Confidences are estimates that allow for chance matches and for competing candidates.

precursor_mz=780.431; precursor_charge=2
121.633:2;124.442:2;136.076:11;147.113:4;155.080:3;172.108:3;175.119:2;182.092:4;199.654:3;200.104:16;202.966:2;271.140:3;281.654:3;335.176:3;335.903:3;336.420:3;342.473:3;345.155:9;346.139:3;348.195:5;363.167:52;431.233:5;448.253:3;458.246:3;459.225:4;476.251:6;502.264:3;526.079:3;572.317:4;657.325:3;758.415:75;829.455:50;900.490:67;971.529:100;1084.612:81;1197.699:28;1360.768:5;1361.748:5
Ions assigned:
- 175.119: y1 +R
- 448.253: y4 +ATT
- 758.415: y8
- 829.455: y9 +A
- 900.490: y10 +A
- 971.529: y11 +A
- 1084.612: y12 +L
- 1197.699: y13 +I
- 1360.768: y14 +Y
- 200.104: b2 +QA
- 363.167: b3 +Y
- 476.251: b4 +I
- 502.264: y5-17
- 182.092: b2-18
- 345.155: b3-18
- 346.139: b3-17
- 458.246: b4-18
- 459.225: b4-17
- 172.108: a2
- 335.176: a3
- 348.195: internal-AYI
- 136.076: immonium Y
Proposed peptide: QAYILAAAPAAAATTR (prob. 99%)
PTMs: none
Calculated monoisotopic mass: 1558.8467 Da
Backbone bonds with an ion: 9 of 15
Taxon: Trichoplusia ni
Stretches of unproven order: Q1-A2, P9-A12, A13-T15

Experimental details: Organisms in this study: Spodoptera frugiperda and Trichoplusia ni. Proteolysis was carried out with trypsin. Multiply charged fragments may be listed at their singly charged m/z, since the data were charge-deconvoluted.